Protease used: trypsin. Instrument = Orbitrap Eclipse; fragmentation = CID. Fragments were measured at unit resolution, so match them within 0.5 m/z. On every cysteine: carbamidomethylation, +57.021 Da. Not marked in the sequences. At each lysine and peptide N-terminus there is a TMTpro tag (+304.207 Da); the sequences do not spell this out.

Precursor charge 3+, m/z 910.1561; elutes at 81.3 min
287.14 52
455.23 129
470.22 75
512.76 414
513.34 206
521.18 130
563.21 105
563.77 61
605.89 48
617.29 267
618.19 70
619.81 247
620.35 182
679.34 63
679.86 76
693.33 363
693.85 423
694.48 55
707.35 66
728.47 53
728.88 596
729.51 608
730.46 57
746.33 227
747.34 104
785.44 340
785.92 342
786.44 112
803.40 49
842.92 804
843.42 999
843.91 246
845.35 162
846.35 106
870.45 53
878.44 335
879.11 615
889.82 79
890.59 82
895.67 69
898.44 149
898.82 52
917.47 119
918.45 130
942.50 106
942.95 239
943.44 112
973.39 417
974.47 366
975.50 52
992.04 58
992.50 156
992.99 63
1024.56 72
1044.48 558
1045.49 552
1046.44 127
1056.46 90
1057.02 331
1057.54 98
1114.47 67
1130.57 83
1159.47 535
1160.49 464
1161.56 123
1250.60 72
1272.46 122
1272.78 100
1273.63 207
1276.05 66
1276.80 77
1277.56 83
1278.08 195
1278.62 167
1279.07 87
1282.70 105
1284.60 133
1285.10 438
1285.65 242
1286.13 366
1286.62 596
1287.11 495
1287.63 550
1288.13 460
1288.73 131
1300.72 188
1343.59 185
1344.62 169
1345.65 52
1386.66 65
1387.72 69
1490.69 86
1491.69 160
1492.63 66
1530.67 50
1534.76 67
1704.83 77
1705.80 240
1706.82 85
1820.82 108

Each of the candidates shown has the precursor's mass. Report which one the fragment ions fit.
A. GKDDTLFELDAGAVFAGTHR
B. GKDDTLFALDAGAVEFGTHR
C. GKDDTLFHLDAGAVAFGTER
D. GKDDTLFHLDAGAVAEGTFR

B (GKDDTLFALDAGAVEFGTHR). Ion types: b and y; matched: 13 for A, 26 for B, 13 for C and 13 for D.

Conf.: confident, 99%
Ion assignments: b10^2 at 843.42 | b8^2 at 728.88 | y10 at 1044.48 | y11 at 1159.47 | y11 isotope at 1160.49 | b7^2 at 693.85 | y9 at 973.39 | b4^2 at 512.76 | b9^2 at 785.92 | b11^2 at 878.44 | b15^2 at 1057.02 | y5 at 617.29 | b6^2 at 619.81 | b13^2 at 942.95 | y6 at 746.33 | b19^2 at 1278.08 | y13 at 1343.59 | y13 isotope at 1344.62 | y7 at 845.35 | b14^2 at 992.50 | b3^2 at 455.23 | y12 at 1272.46 | y7 isotope at 846.35 | b5^2 or y16-18^3 at 563.21 | y6 isotope at 747.34 | y14 at 1490.69 | b16^2 at 1130.57 | y16 at 1704.83 | y4 at 470.22 | b4 at 1024.56 | y5 isotope at 618.19